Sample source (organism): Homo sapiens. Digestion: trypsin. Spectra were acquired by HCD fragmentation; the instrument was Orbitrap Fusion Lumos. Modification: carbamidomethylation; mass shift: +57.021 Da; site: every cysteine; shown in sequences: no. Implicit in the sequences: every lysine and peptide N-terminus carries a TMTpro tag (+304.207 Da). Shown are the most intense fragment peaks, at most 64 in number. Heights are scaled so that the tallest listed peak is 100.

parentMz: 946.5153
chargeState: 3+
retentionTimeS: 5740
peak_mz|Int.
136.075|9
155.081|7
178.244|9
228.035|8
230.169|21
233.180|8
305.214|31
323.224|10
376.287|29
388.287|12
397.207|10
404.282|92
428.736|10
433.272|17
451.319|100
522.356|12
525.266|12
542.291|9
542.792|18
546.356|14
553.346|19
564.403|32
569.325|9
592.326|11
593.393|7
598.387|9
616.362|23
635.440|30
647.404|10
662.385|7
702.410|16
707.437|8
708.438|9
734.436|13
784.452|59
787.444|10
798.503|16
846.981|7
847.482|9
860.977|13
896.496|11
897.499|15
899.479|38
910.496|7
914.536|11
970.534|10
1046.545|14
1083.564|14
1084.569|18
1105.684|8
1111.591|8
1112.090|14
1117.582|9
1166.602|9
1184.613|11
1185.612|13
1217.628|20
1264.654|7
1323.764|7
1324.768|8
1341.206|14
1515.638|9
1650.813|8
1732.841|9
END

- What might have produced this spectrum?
  VPDGKPENQFAFN[Deamidated]GEFK - confident

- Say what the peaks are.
  305.214 intact tag
376.287 a1
404.282 b1
451.319 y1
553.346 b5++
598.387 y2
616.362 b3
702.410 int PDGK
784.452 y4
787.444 b9++
860.977 b10++
896.496 b11++
899.479 y5
1046.545 y6
1105.684 b5
1111.591 y14++
1112.090 y14++ isotope
1117.582 y7
1217.628 y16++
1264.654 y8
1732.841 y12